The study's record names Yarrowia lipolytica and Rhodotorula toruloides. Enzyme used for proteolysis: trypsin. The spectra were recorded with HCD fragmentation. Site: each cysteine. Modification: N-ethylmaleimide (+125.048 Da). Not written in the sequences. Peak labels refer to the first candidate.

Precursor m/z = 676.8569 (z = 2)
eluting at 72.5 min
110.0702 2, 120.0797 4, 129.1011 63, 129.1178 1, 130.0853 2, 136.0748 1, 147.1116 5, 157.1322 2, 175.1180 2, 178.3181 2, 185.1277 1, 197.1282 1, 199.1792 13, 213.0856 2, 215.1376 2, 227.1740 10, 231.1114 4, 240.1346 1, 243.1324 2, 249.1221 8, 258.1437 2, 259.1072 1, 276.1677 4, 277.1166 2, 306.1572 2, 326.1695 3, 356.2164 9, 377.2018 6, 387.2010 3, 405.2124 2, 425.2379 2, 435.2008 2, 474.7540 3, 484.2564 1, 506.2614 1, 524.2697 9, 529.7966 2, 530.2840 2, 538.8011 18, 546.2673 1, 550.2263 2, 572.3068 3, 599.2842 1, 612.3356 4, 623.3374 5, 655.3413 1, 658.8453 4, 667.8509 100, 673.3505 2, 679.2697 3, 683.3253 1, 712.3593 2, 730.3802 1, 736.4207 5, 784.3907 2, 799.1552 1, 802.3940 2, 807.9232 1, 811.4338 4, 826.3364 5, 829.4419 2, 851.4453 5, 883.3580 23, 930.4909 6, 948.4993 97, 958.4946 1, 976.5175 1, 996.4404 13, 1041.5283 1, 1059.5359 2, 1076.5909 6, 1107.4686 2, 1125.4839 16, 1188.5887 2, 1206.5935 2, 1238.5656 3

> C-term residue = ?
The residue is lysine (K).

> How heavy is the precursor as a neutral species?
The neutral mass is 1351.699 Da, from (m/z − 1.00728) × 2.

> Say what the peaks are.
147.1116 → y1
377.2018 → y3
524.2697 → y4
623.3374 → y5
736.4207 → y6
851.4453 → y7
948.4993 → y8
474.7540 → y8++
1076.5909 → y9
538.8011 → y9++
612.3356 → y10++
277.1166 → b2
405.2124 → b3
730.3802 → b6
829.4419 → b7
976.5175 → b8
1206.5935 → b10
129.1011 → y1-H2O
130.0853 → y1-NH3
258.1437 → y2-H2O
506.2614 → y4-H2O
930.4909 → y8-H2O
529.7966 → y9-H2O++
259.1072 → b2-H2O
387.2010 → b3-H2O
484.2564 → b4-H2O
599.2842 → b5-H2O
712.3593 → b6-H2O
811.4338 → b7-H2O
958.4946 → b8-H2O
1059.5359 → b9-H2O
1188.5887 → b10-H2O
249.1221 → a2
667.8509 → parent-H2O++
213.0856 → int PD
276.1677 → int FK
326.1695 → int PDI
425.2379 → int PDIV
572.3068 → int PDIVF
673.3505 → int PDIVFT
120.0797 → imm F

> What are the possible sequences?
EFKPDIVFTEK
How sure: very high

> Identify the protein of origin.
T-complex protein 1 subunit gamma (AAT19DRAFT_15715, A0A2T0A4M0, Rhodotorula toruloides), residues 282 to 292 (not unique: other genes encoding it, 3).

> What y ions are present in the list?
y1, y3, y4, y5, y6, y7, y8, y9 and y10.